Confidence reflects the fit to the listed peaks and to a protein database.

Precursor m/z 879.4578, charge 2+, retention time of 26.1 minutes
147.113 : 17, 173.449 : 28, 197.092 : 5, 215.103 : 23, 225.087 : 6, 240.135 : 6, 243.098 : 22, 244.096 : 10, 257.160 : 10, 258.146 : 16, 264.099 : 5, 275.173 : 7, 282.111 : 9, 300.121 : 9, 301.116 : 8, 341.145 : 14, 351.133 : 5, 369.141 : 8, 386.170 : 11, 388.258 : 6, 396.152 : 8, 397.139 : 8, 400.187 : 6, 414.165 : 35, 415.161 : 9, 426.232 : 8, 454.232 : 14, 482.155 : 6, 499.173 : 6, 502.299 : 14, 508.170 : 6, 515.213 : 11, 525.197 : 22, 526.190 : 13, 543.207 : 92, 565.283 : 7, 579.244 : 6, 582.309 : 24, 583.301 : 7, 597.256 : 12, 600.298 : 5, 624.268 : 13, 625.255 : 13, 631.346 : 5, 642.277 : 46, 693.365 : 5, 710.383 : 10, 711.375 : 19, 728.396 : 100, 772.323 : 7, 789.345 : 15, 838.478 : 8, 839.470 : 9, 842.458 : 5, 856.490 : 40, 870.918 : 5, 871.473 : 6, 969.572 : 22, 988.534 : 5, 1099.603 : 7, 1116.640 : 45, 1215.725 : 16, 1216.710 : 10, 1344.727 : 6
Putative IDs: {"(+26)-ESGNEVFIKPENLQK": "high"}
PTMs: an acetaldehyde adduct on the N-terminus
Calculated monoisotopic mass: 1756.8996 Da
Mass error: +0.8 ppm
Matched intensity: 78%
Backbone bonds with an ion: 13 of 14
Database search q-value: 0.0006
Protein match: threonine ammonia-lyase (ilvA, D5RDB3)
Location: 32-46
Protein's organism: Fusobacterium nucleatum
Fragment annotation: 147.11 is y1, 215.10 is a2, 225.09 is b2-18, 243.10 is b2, 244.10 is internal NE, 257.16 is y2-18, 258.15 is y2-17, 275.17 is y2, 282.11 is b3-18, 300.12 is b3, 301.12 is internal GNE, 341.15 is internal PEN, 386.17 is a4, 388.26 is y3, 396.15 is b4-18, 397.14 is b4-17, 400.19 is internal GNEV, 414.17 is b4, 454.23 is internal PENL, 502.30 is y4, 515.21 is a5, 525.20 is b5-18, 543.21 is b5, 624.27 is b6-18, 625.26 is b6-17, 631.35 is y5, 642.28 is b6, 710.38 is y6-18, 711.38 is y6-17, 728.40 is y6, 772.32 is b7-17, 789.35 is b7, 838.48 is y7-18, 839.47 is y7-17, 856.49 is y7, 969.57 is y8, 1099.60 is y9-17, 1116.64 is y9, 1215.73 is y10

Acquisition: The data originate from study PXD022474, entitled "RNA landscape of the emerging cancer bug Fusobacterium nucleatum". Source organism: Fusobacterium nucleatum subsp. nucleatum ATCC 23726. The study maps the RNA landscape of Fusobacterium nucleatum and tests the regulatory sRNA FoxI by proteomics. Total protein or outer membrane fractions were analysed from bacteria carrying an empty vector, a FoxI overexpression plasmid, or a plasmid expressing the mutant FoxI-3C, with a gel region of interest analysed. Conditions of this sample: strain: ATCC 23726. Protein digestion was performed with trypsin. Spectra were recorded on Orbitrap Fusion using HCD fragmentation.